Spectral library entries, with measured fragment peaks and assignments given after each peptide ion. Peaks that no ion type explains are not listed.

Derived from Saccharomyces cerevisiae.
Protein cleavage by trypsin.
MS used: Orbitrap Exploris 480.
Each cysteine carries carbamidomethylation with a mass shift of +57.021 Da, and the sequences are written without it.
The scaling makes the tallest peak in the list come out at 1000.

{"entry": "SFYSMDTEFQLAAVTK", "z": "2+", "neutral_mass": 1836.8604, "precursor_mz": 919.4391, "mz": [120.08, 129.10, 136.08, 207.11, 235.11, 248.16, 251.10, 347.23, 398.17, 418.27, 467.19, 489.31, 602.39, 877.51], "relInt": [137, 124, 889, 1000, 532, 263, 305, 195, 287, 323, 126, 198, 196, 190], "label": ["imm. F", "y1-18", "imm. Y", "a2", "b2", "y2", "int. YS", "y3", "b3", "y4", "b4-18", "y5", "y6", "y8"]}
Confidence: 99%

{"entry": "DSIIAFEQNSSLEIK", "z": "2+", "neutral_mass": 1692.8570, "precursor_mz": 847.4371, "mz": [120.08, 129.10, 130.09, 147.11, 185.06, 185.13, 203.07, 227.18, 260.20, 277.12, 288.16, 298.14, 316.15, 371.23, 389.24, 429.23, 482.26, 500.27, 502.33, 589.36, 676.39, 790.43, 901.46, 918.50, 1030.51, 1047.52, 1194.60, 1265.64, 1378.74], "relInt": [239, 54, 91, 158, 55, 72, 134, 54, 178, 60, 124, 1000, 648, 117, 108, 229, 104, 72, 90, 147, 151, 240, 165, 180, 68, 208, 348, 502, 75], "label": ["imm. F", "y1-18", "y1-17", "y1", "b2-18", "int. IA", "b2", "int. II", "y2", "int. FE", "a3", "b3-18", "b3", "y3-18", "y3", "b4", "b5-18", "b5", "y4", "y5", "y6", "y7", "y8-17", "y8", "y9-17", "y9", "y10", "y11", "y12"]}
Confidence: 99%